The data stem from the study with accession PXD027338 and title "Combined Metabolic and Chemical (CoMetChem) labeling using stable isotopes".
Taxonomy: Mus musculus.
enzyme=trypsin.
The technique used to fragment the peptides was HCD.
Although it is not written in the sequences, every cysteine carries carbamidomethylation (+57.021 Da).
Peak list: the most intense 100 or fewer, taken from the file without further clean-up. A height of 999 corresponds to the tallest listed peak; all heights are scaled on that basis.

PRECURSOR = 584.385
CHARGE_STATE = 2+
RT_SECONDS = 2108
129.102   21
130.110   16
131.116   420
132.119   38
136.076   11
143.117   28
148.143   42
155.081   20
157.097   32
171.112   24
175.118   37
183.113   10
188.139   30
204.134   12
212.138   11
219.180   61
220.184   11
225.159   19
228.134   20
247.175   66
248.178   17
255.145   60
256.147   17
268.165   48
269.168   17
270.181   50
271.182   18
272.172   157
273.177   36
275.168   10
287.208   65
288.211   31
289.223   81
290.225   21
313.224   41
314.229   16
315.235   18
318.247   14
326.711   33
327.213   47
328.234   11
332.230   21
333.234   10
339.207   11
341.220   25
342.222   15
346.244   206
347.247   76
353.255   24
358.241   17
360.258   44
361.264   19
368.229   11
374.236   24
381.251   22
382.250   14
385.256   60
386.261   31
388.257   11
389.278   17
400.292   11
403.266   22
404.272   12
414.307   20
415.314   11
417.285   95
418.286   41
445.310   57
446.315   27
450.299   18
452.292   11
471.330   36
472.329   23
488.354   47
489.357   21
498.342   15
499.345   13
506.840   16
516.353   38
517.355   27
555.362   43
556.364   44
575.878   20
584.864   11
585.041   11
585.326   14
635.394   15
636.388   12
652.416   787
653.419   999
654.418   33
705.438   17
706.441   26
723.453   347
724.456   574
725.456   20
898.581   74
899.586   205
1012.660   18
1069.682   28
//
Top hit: none found
Observed mass: 1166.755 Da